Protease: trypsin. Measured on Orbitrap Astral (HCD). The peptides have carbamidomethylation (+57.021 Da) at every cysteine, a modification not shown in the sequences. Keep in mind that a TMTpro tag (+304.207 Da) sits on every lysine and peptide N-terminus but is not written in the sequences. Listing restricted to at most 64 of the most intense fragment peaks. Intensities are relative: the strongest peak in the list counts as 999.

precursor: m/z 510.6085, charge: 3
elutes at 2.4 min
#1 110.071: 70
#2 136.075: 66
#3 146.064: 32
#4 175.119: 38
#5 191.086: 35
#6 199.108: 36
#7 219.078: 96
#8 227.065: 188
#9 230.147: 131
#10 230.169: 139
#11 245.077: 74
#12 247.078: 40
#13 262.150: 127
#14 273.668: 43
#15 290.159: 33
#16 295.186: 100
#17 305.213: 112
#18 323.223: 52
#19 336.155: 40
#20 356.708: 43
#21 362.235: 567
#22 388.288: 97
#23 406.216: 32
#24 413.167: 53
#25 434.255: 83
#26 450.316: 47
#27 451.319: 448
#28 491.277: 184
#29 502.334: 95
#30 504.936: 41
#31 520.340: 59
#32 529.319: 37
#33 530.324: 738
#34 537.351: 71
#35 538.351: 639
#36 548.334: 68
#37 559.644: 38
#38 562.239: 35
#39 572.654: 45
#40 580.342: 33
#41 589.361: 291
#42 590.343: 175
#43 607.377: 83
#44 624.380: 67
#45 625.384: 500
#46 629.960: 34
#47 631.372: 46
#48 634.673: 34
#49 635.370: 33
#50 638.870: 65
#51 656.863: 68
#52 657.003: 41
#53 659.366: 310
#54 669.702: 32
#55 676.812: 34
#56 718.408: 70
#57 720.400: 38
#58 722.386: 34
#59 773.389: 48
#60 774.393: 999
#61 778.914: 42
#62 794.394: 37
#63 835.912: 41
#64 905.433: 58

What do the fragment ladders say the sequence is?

The precursor at m/z 510.6085 with charge 3+ has a neutral mass of 1528.804 Da.

Reading the y ions from the C-terminus, with water plus a proton (19.018) as the start:
y1 451.319: +432.301 = K(+304.21)
y2 538.351: +87.032 = S
y3 625.384: +87.033 = S
Difference between MH+ and the last y ion: 904.43 = a stretch that the mass alone does not identify

b series, N-terminal end first, starting from the mass of a proton (1.007):
b1 362.235: +361.228 = G with the terminal +304.21
b3 530.324: +168.089 = a gap (could be A + P, in either order)
b4 659.366: +129.042 = E
b5 774.393: +115.027 = D
b6 905.433: +131.040 = M
MH+ minus water minus the last b ion: 606.37 = a stretch that the mass alone does not identify

So far the sequence reads G(168.089 Da)EDMSSK, with masses in place of the unread parts.

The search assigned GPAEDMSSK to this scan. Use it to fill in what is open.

Gap 168.089 -> PA (168.090)
Peptide mass: 1528.805 Da (calculated).

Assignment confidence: 99%
Fragment annotation: internal-MS-CO (191.086), internal-MS (219.078), internal-ED-H2O (227.065), internal-ED (245.077), intact tag (305.213), b1 (362.235), internal-PAED (413.167), y1 (451.319), a3 (502.334), precursor-NH3³⁺ (504.936), y2-H2O (520.340), b3 (530.324), y2 (538.351), y3-H2O (607.377), y3 (625.384), a4 (631.372), b4 (659.366), b5 (774.393), b6 (905.433)